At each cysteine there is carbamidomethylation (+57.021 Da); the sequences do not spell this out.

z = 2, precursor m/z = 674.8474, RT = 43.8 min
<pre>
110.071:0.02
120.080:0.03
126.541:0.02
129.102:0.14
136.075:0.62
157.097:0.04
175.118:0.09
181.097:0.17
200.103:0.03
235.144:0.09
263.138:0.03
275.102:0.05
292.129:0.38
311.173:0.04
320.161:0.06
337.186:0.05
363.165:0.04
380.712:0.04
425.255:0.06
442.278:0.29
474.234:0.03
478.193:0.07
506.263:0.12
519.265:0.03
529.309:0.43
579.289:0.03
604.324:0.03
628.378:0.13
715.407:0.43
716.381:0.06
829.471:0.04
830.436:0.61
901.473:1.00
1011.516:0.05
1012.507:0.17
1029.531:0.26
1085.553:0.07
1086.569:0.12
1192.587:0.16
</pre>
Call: GVYQADSVSPGLR [very high, 99%]
Modified residues: none | Chemical formula: C58H93N17O20 | Calculated monoisotopic mass: 1347.6783 Da | Mass error: +1.5 ppm | Cleavages seen: 9 of 12 | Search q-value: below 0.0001 | Source protein: Translation initiation factor eIF2B subunit epsilon (TGME49_274190, A0A125YWB2) | Location: 389-401 | Protein's organism: Toxoplasma gondii | Measured neutral mass: 1347.680 Da
Peak identities: 129.10 a2, 136.08 Imm-Y, 157.10 b2, 175.12 y1, 200.10 int. QA, 235.14 int. VY-CO, 263.14 int. VY, 292.13 int. YQ, 320.16 b3, 363.17 int. YQA, 425.26 y4-NH3, 442.28 y4, 478.19 int. YQAD, 506.26 y10-H2O++, 529.31 y5, 628.38 y6, 715.41 y7, 830.44 y8, 901.47 y9, 1011.52 y10-H2O, 1012.51 y10-NH3, 1029.53 y10, 1192.59 y11

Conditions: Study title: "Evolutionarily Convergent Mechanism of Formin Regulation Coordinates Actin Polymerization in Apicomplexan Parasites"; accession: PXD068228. The sample originates from Toxoplasma gondii ME49. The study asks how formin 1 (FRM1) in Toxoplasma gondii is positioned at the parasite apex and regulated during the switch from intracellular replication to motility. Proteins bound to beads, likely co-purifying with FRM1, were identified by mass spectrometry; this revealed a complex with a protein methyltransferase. Conditions of this sample: strain: ME49; extract: in-gel tryptic digest. The digestion used trypsin. Instrument = Orbitrap Eclipse.